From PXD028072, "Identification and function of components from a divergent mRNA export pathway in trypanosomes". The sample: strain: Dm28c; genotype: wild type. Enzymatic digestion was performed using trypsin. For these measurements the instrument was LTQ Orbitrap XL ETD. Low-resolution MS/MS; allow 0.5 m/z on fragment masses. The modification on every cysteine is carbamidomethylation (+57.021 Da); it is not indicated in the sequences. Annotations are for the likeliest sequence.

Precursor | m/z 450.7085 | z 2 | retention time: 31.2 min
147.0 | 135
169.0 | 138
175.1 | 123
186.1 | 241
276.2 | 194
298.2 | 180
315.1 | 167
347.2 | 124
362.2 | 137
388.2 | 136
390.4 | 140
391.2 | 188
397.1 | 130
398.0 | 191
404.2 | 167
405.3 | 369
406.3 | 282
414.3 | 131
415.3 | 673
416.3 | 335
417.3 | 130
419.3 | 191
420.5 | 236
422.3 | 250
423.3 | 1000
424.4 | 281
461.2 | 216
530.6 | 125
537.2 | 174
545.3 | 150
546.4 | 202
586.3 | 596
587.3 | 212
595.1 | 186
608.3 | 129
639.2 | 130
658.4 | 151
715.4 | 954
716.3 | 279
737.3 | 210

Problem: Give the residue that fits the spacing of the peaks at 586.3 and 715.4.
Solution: A gap of 129.1 fits glutamate (E), residue mass 129.0.

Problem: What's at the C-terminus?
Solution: Residue: lysine (K).

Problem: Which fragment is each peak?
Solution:
mz,ion
147.0,y1 +K
276.2,y2 +E
423.3,y3 +F
586.3,y4 +Y
715.4,y5 +E
415.3,y6++ +N
186.1,b2 +AN
315.1,b3 +E
405.3,y3-H2O
298.2,b3-NH3
461.2,b4-NH3
608.3,b5-NH3
737.3,b6-NH3
424.4,y3 iso1
587.3,y4 iso1
716.3,y5 iso1

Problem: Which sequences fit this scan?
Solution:
1) ANEYFEK [0.99]

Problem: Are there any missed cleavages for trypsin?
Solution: No site was missed.

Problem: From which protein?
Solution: thioredoxin-dependent peroxiredoxin (TCDM_10705, V5ALW5), residues 321 to 327.

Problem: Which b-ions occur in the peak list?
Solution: b2 and b3.